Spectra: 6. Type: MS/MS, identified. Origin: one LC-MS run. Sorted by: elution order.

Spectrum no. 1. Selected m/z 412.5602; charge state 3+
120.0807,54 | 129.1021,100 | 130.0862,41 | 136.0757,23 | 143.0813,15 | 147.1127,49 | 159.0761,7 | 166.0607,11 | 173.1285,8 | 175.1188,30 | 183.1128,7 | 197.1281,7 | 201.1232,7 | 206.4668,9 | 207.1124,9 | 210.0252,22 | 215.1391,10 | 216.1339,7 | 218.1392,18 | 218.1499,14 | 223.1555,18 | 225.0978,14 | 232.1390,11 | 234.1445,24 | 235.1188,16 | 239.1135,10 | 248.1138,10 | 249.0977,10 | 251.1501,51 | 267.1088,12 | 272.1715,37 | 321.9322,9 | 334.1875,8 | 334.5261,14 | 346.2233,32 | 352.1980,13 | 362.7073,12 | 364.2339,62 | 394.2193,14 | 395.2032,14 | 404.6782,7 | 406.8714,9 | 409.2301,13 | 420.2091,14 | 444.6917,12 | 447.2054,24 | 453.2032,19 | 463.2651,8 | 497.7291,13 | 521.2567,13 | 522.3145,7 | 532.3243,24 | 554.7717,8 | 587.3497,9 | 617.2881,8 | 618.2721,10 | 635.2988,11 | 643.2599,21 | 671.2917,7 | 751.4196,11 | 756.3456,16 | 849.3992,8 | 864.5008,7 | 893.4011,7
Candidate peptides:
  FSHLTQLHPR 0.90
Fragment annotation:
- 120.08: Imm-F
- 175.12: y1
- 207.11: a2
- 272.17: y2
- 334.53: y8(3+)
- 409.23: y3
- 522.31: y4
- 751.42: y6
- 864.50: y7

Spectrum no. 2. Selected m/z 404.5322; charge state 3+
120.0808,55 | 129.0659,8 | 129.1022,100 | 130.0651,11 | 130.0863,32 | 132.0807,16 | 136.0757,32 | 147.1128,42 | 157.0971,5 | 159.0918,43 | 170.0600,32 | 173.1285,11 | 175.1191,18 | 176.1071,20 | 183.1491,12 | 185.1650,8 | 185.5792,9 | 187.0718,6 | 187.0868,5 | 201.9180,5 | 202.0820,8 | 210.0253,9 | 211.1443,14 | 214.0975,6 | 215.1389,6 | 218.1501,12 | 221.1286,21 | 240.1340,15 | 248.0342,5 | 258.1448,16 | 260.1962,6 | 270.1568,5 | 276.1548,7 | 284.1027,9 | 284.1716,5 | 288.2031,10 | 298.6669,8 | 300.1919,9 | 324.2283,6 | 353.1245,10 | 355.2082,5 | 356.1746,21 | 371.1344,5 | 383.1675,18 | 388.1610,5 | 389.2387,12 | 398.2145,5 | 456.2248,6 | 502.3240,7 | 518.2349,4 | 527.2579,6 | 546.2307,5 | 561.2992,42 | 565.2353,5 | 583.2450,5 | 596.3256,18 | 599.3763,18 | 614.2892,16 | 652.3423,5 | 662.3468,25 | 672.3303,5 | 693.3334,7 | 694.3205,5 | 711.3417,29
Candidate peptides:
  WNSLPSENHK 0.99
Fragment annotation:
- 129.10: y1-H2O
- 130.09: y1-NH3
- 147.11: y1
- 159.09: Imm-W
- 284.10: b2-NH3
- 284.17: y2
- 356.17: y6(2+)
- 371.13: b3-NH3
- 388.16: b3
- 398.21: y3
- 527.26: y4
- 565.24: internal PSENH
- 614.29: y5
- 693.33: y6-H2O
- 694.32: y6-NH3
- 711.34: y6

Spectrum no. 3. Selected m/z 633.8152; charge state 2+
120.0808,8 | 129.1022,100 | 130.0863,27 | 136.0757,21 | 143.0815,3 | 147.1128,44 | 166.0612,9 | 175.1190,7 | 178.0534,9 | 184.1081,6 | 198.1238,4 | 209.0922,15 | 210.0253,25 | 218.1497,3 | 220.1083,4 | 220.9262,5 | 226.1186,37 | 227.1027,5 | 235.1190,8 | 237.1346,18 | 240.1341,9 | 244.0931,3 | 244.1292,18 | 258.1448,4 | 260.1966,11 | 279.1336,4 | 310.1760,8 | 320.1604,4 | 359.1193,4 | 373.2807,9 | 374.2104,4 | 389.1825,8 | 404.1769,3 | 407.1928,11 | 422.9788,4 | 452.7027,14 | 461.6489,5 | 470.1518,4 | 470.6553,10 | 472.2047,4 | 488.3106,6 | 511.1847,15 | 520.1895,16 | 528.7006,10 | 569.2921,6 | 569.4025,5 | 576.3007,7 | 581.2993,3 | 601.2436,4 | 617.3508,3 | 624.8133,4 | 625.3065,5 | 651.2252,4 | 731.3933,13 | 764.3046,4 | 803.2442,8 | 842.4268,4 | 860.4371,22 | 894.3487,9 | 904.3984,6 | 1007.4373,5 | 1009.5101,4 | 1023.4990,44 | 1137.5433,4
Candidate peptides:
  DKYENEDLIK 0.99
Fragment annotation:
- 129.10: y1-H2O
- 130.09: y1-NH3
- 136.08: Imm-Y
- 147.11: y1
- 226.12: b2-H2O
- 227.10: b2-NH3
- 244.09: internal EN
- 244.13: b2
- 260.20: y2
- 359.12: internal NED
- 373.28: y3
- 389.18: b3-H2O
- 407.19: b3
- 472.20: internal NEDL
- 488.31: y4
- 576.30: y9(2+)
- 617.35: y5
- 624.81: precursor-H2O(2+)
- 625.31: precursor-NH3(2+)
- 731.39: y6
- 842.43: y7-H2O
- 860.44: y7
- 894.35: b7
- 1007.44: b8
- 1023.50: y8

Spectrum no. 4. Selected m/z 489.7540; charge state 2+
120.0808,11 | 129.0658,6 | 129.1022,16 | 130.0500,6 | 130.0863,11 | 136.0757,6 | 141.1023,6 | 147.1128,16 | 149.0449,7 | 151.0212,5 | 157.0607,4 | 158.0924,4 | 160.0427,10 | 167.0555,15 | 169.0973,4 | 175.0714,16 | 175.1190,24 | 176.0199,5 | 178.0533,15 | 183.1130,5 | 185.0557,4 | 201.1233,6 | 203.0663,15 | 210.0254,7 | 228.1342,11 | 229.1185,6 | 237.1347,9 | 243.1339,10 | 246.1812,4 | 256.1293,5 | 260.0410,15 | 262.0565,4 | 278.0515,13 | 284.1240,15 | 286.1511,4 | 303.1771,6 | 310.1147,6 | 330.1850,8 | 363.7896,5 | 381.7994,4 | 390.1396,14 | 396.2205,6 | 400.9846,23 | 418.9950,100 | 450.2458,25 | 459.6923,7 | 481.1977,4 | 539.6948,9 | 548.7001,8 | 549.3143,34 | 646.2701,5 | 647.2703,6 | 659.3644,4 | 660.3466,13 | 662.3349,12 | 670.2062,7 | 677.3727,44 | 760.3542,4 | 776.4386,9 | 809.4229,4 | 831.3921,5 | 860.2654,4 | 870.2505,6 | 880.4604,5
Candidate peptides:
  DSVQVFQR 0.99
Fragment annotation:
- 120.08: Imm-F
- 158.09: y1-NH3
- 175.07: a2
- 175.12: y1
- 185.06: b2-H2O
- 203.07: b2
- 284.12: b3-H2O
- 286.15: y2-NH3
- 303.18: y2
- 450.25: y3
- 549.31: y4
- 660.35: y5-NH3
- 677.37: y5
- 776.44: y6

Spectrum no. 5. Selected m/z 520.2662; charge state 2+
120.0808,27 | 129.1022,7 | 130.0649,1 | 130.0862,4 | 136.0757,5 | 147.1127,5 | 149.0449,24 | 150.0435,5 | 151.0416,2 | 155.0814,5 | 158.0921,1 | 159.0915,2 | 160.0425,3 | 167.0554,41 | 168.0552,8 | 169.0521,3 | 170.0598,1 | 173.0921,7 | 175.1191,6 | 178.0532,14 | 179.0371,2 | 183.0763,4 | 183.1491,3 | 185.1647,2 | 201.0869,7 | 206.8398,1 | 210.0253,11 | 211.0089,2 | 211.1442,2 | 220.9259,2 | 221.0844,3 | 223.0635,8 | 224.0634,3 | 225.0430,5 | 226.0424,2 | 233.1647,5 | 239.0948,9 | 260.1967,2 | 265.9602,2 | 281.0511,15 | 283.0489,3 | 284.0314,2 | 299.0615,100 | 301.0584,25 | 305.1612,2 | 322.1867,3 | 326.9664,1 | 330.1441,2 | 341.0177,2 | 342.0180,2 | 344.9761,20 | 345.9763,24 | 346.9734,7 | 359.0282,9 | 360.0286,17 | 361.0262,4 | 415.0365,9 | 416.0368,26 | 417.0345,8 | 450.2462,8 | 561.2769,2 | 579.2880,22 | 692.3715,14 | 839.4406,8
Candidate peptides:
  EAFLEQFR 0.99
Fragment annotation:
- 120.08: Imm-F
- 158.09: y1-NH3
- 173.09: a2
- 175.12: y1
- 183.08: b2-H2O
- 201.09: b2
- 305.16: y2-NH3
- 322.19: y2
- 330.14: b3-H2O
- 450.25: y3
- 561.28: y4-H2O
- 579.29: y4
- 692.37: y5
- 839.44: y6

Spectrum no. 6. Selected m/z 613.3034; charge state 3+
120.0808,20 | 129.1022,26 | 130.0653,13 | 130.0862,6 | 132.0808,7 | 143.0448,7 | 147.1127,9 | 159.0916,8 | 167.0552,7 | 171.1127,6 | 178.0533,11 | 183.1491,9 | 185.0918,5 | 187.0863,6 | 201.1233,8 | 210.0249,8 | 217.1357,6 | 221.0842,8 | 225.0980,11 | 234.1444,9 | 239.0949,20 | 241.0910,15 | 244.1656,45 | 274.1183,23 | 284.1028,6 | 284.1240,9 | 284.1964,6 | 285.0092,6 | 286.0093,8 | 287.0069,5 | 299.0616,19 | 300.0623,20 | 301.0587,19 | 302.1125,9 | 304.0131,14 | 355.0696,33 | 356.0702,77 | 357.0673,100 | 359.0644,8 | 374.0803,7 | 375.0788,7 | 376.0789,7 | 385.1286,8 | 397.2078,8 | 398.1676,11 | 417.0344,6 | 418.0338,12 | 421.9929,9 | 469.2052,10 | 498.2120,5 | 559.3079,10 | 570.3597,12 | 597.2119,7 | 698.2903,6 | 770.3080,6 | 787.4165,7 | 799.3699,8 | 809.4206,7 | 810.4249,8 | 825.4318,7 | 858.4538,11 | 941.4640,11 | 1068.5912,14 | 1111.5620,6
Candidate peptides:
  DWPDGQAPIADILSDPK 0.90
Fragment annotation:
- 129.10: y1-H2O
- 130.09: y1-NH3
- 147.11: y1
- 159.09: Imm-W
- 244.17: y2
- 274.12: a2
- 284.10: b2-H2O
- 302.11: b2
- 559.31: y5
- 770.31: b7
- 787.42: y7
- 858.45: y8
- 1068.59: y10

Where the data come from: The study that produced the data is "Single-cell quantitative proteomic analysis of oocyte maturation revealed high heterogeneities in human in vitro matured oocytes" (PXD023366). The sample derives from Homo sapiens. Experimental condition: material: oocyte (single cell); time: germinal vesicle stage; treatment: none (immature). Digestion: trypsin. Spectra were acquired by HCD fragmentation; the instrument was Q Exactive HF.